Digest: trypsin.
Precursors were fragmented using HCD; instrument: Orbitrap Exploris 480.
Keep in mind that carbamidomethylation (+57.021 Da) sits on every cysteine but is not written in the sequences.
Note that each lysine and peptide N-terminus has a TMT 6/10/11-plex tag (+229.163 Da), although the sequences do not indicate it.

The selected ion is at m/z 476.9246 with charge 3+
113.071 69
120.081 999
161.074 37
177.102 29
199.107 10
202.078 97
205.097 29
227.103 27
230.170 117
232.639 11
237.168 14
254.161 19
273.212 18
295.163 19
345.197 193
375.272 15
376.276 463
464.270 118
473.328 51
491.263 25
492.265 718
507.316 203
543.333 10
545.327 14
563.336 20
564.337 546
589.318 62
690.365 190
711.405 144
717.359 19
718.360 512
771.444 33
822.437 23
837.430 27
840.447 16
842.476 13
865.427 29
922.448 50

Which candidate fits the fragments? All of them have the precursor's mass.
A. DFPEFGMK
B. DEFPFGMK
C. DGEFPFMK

Candidate A. Ion types: b and y; matched: 12 for A, 9 for B and 5 for C.

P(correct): 0.99
Assignments: 376.276 y1 +K, 507.316 y2 +M, 254.161 y2 2+, 564.337 y3 +G, 711.405 y4 +F, 840.447 y5 +E, 345.197 b1 +D, 492.265 b2 +F, 589.318 b3 +P, 718.360 b4 +E, 865.427 b5 +F, 922.448 b6 +G, 822.437 y5-H2O, 464.270 a2, 690.365 a4, 837.430 a5, 177.102 int FG-CO, 199.107 int PE-CO, 205.097 int FG, 227.103 int PE, 120.081 imm. F, 230.170 whole tag